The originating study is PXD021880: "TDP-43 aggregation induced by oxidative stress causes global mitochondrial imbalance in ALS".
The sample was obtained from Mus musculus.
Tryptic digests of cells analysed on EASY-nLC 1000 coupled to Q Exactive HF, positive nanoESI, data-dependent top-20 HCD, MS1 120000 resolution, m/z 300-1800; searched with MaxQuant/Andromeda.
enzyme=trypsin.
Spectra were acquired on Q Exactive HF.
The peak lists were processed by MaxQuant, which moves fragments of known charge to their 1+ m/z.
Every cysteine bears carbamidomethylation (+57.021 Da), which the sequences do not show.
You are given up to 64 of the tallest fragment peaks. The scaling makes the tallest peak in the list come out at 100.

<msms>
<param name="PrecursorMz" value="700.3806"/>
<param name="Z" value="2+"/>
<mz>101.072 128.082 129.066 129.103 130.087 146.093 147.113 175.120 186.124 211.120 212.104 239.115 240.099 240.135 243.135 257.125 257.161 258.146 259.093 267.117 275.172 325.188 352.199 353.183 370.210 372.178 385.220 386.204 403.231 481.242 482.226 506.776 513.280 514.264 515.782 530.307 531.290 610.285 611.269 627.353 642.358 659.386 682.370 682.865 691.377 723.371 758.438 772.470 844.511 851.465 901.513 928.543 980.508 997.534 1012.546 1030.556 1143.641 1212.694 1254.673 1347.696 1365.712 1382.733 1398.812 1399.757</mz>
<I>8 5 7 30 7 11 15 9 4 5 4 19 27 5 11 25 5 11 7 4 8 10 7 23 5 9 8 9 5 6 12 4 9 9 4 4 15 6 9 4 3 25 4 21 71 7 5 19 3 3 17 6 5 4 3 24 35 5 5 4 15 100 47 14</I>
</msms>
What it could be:
  QQLEELKQQQK, 99%
Modifications: none; Calculated mass: 1398.7467 Da; Bonds covered: 9 of 10; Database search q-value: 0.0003; Source protein: Guanine nucleotide-binding protein-like 3 (Gnl3, Q8CI11); Location: 69-79; Precursor neutral mass: 1398.747 Da; Residues the ladder does not order: none
Explained peaks:
mz,ion
147.11,y1 +K
275.17,y2 +Q
403.23,y3 +Q
531.29,y4 +Q
659.39,y5 +K
772.47,y6 +L
901.51,y7 +E
1030.56,y8 +E
515.78,y8^2+
1143.64,y9 +L
257.13,b2 +QQ
370.21,b3 +L
997.53,b8
129.10,y1-18
130.09,y1-17
257.16,y2-18
258.15,y2-17
385.22,y3-18
386.20,y3-17
513.28,y4-18
514.26,y4-17
642.36,y5-17
1012.55,y8-18
506.78,y8-18^2+
1254.67,y10-17
627.35,y10-18^2+
239.12,b2-18
240.10,b2-17
352.20,b3-18
353.18,b3-17
481.24,b4-18
482.23,b4-17
610.29,b5-18
611.27,b5-17
723.37,b6-18
851.47,b7-18
980.51,b8-17
101.07,a1
691.38,precursor-18^2+
1399.76,precursor
243.14,int LE
259.09,int EE
372.18,int LEE